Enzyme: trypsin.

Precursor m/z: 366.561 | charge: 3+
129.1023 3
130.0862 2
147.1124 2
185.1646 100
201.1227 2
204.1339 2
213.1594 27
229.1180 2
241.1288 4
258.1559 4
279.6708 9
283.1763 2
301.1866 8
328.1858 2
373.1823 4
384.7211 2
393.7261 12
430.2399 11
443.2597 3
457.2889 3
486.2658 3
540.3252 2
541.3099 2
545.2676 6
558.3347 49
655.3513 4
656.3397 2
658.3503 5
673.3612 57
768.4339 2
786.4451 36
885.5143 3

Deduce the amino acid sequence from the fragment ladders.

The precursor appears at m/z 366.561 with charge 3+; its neutral mass is 1096.661 Da.

y ladder from the C-terminus, baseline water + proton = 19.018:
y1 147.1124: +128.0946 = K
y2 204.1339: +57.0215 = G
y3 301.1866: +97.0527 = P
y4 457.2889: +156.1023 = R
y5 558.3347: +101.0458 = T
y6 673.3612: +115.0265 = D
y7 786.4451: +113.0839 = L/I
y8 885.5143: +99.0692 = V
From the final y ion to the whole peptide (MH+): 212.15 = maybe L/I + V; order not shown

What the steps support is {212.15}VLDTRPGK; they leave the rest open. Mass does not tell L from I, so L stands for either.

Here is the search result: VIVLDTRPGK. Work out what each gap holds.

The gap of 212.15 is VI, calculated 212.152.
Whole peptide: calculated 1096.660 Da, measured 1096.661.

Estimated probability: 99%
Interpreted peaks: 129.1023: y1-H2O, 130.0862: y1-NH3, 147.1124: y1, 185.1646: a2, 201.1227: LD-CO internal, 204.1339: y2, 213.1594: b2, 229.1180: LD internal, 258.1559: TR internal, 279.6708: y5^2, 283.1763: y3-H2O, 301.1866: y3, 328.1858: VLD internal, 373.1823: DTR internal, 384.7211: y7-H2O^2, 393.7261: y7^2, 443.2597: y8^2, 457.2889: y4, 486.2658: LDTR internal, 540.3252: y5-H2O, 541.3099: y5-NH3, 558.3347: y5, 655.3513: y6-H2O, 656.3397: y6-NH3, 673.3612: y6, 768.4339: y7-H2O, 786.4451: y7, 885.5143: y8